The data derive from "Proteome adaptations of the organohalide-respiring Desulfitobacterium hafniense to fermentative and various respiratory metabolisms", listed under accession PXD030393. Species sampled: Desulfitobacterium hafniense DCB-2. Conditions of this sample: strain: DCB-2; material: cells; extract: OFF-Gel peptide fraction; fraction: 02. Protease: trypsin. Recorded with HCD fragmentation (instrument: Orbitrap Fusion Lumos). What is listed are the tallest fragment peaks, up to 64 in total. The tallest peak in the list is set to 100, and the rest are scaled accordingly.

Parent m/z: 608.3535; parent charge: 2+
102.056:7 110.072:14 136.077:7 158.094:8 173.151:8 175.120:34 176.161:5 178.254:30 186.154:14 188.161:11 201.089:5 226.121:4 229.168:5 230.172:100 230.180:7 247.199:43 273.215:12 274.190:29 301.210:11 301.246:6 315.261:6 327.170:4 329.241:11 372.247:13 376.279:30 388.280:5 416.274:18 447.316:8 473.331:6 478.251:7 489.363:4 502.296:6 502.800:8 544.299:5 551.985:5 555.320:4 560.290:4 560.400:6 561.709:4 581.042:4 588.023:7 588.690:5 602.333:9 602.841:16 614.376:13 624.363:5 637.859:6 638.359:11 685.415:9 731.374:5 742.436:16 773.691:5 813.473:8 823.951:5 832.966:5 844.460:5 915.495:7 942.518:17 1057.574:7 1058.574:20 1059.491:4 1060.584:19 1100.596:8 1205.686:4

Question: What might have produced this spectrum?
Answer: (+229.16)-AALEAGAEVR, probability 0.99

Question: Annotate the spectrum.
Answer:
m/z 175.120: y1
m/z 274.190: y2
m/z 602.333: y6
m/z 731.374: y7
m/z 844.460: y8
m/z 915.495: y9
m/z 301.210: b1
m/z 372.247: b2
m/z 614.376: b4
m/z 685.415: b5
m/z 742.436: b6
m/z 813.473: b7
m/z 942.518: b8
m/z 158.094: y1-NH3
m/z 273.215: a1
m/z 102.056: imm E
m/z 230.172: tag ion

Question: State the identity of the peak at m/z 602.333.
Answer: The annotation at m/z 602.333 is y6, which stands for the last 6 residues (AGAEVR), charge 1+.